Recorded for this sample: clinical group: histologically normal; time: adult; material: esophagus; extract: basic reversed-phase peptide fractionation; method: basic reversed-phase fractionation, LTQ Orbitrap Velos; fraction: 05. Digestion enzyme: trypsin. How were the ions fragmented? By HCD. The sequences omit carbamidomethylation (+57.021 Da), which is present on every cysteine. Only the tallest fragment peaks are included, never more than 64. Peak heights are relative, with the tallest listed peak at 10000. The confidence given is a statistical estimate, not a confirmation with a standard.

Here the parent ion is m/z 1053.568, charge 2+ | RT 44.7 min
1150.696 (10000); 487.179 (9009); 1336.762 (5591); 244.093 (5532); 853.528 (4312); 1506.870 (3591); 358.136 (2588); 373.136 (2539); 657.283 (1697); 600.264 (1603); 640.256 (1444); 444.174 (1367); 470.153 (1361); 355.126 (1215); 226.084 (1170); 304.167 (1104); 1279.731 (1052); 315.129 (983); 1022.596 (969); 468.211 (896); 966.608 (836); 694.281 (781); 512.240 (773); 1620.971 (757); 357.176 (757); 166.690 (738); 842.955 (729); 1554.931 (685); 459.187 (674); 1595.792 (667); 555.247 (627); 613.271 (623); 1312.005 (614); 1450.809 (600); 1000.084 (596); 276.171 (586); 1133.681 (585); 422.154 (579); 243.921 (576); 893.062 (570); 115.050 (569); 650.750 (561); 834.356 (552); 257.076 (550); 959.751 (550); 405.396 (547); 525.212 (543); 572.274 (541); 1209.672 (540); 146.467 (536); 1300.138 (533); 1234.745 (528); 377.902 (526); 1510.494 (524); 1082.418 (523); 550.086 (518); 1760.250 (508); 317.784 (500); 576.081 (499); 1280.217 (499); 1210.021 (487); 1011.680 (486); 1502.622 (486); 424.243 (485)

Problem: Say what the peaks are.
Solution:
b_1 115.050
b_2-H2O 226.084
b_2 244.093
ENE-H2O internal 355.126
NEI internal 357.176
b_3 358.136
ENE internal 373.136
a_4 459.187
b_4-NH3 470.153
b_4 487.179
b_5 600.264
b_6-NH3 640.256
b_6 657.283
y_8 853.528
y_9 966.608
y_11 1150.696
y_12 1279.731
y_13 1336.762
y_15 1506.870

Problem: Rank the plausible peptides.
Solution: [Carbamyl]-AENEIGIGEPSLPSRPVVAK
Match probability: 99%

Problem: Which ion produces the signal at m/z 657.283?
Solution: m/z 657.283 corresponds to b_6, i.e. the first 6 residues (AENEIG), charge 1+.

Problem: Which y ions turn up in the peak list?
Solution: y8, y9, y11, y12, y13 and y15.

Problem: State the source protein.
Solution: Titin (TTN, Q8WZ42), residues 19399 to 19418.

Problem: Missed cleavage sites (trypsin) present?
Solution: No.